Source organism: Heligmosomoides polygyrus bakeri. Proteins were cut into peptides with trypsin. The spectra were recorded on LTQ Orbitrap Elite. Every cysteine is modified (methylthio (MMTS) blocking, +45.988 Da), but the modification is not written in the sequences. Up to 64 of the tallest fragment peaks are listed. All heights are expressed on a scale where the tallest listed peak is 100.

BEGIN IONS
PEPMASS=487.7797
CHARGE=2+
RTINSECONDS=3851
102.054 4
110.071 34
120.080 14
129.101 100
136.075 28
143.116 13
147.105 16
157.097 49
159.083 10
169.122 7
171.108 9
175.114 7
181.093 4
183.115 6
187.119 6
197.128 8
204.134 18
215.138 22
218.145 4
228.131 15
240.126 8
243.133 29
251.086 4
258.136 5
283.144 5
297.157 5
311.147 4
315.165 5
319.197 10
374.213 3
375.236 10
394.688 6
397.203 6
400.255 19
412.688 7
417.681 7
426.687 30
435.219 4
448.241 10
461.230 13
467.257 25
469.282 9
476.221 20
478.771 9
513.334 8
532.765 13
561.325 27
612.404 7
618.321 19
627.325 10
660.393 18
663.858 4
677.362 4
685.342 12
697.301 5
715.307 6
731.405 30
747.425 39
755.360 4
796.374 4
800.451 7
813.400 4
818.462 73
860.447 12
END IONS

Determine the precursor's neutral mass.
In daltons, 973.545, from (m/z − 1.00728) × 2.

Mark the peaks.
319.20 → y3+
448.24 → y4+
561.33 → y5+
660.39 → y6+
747.43 → y7+
374.21 → y7++
818.46 → y8+
157.10 → b2+
315.17 → b4+
800.45 → y8-H2O+
297.16 → b4-H2O+
129.10 → a2+
478.77 → precursor-H2O++
102.05 → immonium E

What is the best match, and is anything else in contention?
GVASVLETAK
Confidence: very high
Next best: none

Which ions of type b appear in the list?
b2 and b4.

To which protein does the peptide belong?
Late embryogenesis abundant protein (HPBE_LOCUS12191, A0A3P8D4H1), residues 934 to 943.